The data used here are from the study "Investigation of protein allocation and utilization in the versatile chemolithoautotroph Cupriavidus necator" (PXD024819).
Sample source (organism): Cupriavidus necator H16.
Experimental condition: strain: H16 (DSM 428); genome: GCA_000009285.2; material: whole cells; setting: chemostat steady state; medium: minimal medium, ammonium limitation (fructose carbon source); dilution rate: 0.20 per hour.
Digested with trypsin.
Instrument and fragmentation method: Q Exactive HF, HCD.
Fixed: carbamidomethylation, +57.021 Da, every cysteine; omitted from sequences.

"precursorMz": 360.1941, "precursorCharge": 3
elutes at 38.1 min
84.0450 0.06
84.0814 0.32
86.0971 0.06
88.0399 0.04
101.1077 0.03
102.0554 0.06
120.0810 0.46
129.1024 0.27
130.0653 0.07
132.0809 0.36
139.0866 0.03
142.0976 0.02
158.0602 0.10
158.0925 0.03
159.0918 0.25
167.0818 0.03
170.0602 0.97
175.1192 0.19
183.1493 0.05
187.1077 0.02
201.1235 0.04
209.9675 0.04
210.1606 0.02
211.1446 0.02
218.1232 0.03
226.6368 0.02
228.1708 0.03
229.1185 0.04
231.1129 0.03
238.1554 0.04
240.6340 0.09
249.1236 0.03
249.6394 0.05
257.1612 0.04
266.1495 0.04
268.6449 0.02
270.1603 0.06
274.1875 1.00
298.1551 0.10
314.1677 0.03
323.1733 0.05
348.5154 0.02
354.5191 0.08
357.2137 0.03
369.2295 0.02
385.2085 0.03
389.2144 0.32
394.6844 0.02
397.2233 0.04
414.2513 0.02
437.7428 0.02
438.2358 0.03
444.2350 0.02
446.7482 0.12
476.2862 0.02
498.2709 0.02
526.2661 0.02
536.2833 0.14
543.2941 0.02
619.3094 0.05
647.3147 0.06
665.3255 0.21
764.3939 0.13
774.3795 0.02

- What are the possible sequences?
  WKVEFDVR
How sure: high

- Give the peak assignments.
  {"175.1192": "y(1)", "274.1875": "y(2)", "389.2144": "y(3)", "536.2833": "y(4)", "268.6449": "y(4)++", "665.3255": "y(5)", "764.3939": "y(6)", "446.7482": "y(7)++", "158.0925": "b(2)++", "414.2513": "b(3)", "543.2941": "b(4)", "257.1612": "y(2)-NH3", "647.3147": "y(5)-H2O", "437.7428": "y(7)-H2O++", "438.2358": "y(7)-NH3++", "298.1551": "b(2)-NH3", "397.2233": "b(3)-NH3", "526.2661": "b(4)-NH3", "394.6844": "b(6)-NH3++", "354.5191": "p-NH3+++", "201.1235": "internal VE-CO", "228.1708": "internal KV", "229.1185": "internal VE", "357.2137": "internal KVE", "84.0450": "E-H2O immonium", "84.0814": "K-NH3 immonium", "88.0399": "D immonium", "101.1077": "K immonium", "102.0554": "E immonium", "120.0810": "F immonium", "159.0918": "W immonium"}

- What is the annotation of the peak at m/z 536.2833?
  m/z 536.2833, ion y(4), the last 4 residues (FDVR), charge 1+.

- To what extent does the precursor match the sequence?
  Theoretical m/z 360.1942; mass error -0.2 ppm.